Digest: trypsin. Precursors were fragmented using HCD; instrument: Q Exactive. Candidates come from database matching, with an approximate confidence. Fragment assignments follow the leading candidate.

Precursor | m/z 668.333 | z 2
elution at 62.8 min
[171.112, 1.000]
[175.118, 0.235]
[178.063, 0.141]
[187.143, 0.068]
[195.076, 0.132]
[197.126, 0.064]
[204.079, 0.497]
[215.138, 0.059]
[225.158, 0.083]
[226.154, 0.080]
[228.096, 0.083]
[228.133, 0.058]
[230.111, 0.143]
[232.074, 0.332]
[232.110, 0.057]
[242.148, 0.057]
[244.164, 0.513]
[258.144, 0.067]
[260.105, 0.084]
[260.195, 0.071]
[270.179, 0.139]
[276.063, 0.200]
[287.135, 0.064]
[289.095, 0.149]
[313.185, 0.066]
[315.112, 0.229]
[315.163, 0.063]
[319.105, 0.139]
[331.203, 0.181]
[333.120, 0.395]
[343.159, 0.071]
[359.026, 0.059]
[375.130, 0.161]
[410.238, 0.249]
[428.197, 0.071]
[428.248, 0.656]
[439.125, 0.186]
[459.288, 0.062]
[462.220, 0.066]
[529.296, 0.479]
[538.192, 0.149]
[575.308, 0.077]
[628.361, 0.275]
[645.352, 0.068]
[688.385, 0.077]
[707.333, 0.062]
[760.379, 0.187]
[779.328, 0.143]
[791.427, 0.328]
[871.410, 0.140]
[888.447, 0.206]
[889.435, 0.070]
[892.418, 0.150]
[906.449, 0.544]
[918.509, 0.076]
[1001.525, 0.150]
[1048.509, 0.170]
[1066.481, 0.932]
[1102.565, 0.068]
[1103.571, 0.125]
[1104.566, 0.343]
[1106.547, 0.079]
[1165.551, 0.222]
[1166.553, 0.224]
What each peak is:
  244.16 y2
  428.25 y4
  529.30 y5
  628.36 y6
  791.43 y7
  906.45 y8
  1066.48 y9
  1165.55 y10
  171.11 b2
  270.18 b3
  226.15 y2-H2O
  313.19 y3-H2O
  410.24 y4-H2O
  888.45 y8-H2O
  889.44 y8-NH3
  232.11 int(VC[+57.0215]-CO)
  260.11 int(VC[+57.0215])
  276.06 int(C[+57.0215]D)
  375.13 int(VC[+57.0215]D)
  439.13 int(C[+57.0215]DY)
  538.19 int(VC[+57.0215]DY)
  1166.55 y10 isotope
Candidates:
1. VAVC[+57.0215]DYVTPSPK - 99%
Monoisotopic mass: 1334.6540 Da
Intensity explained: 55%
Observed mass: 1334.651 Da